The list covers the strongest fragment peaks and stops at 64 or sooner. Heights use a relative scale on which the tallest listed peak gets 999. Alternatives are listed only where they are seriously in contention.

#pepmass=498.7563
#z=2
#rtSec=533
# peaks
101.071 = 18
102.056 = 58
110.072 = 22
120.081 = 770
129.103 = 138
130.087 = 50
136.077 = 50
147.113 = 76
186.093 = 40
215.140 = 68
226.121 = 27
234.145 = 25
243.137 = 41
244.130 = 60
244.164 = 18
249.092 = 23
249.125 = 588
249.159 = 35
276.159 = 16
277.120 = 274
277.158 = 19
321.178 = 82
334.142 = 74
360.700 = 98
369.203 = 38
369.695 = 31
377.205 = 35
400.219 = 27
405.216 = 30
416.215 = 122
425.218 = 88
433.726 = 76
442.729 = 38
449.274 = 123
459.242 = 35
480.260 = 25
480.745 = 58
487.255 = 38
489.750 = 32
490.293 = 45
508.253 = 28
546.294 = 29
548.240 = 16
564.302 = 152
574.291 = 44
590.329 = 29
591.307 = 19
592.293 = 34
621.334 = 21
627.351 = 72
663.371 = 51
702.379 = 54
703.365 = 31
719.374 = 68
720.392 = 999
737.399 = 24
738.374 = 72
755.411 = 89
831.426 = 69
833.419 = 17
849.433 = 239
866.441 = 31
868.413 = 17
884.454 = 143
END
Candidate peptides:
- FEGVDKSSK [near certain]
Modifications: none | Molecular formula: C43H69N11O16 | Mass error: +5.7 ppm | Explained intensity: 74% | Bond coverage: 8 of 8 | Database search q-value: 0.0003 | Source protein: L-threonine dehydrogenase (C3Y92_00550, A0A4P6HFU0) | Position in protein: 124-132 | Measured neutral mass: 995.498 Da | Specificity: one end was not made by the enzyme | Residues whose order the peaks leave open: none
Peak identities: 147.113 is y1, 234.145 is y2, 321.178 is y3, 449.274 is y4, 564.302 is y5, 663.371 is y6, 720.392 is y7, 360.700 is y7 2+, 849.433 is y8, 425.218 is y8 2+, 277.120 is b2, 334.142 is b3, 548.240 is b5, 129.103 is y1-H2O, 130.087 is y1-NH3, 546.294 is y5-H2O, 702.379 is y7-H2O, 703.365 is y7-NH3, 831.426 is y8-H2O, 416.215 is y8-H2O 2+, 249.125 is a2, 489.750 is p-H2O 2+, 244.130 is internal DK, 400.219 is internal GVDK, 102.056 is immonium E, 120.081 is immonium F

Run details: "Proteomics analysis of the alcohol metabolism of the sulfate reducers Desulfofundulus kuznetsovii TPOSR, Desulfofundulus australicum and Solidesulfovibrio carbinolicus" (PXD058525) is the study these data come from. Sample conditions: material: cells; genotype: wild type; treatment: electron donor: methanol; dose: 20 mM; medium: sulfate basal medium with cobalt and vitamin B12; time: mid-exponential phase. The digesting enzyme was trypsin. Instrument = Orbitrap Exploris 480; fragmentation = HCD.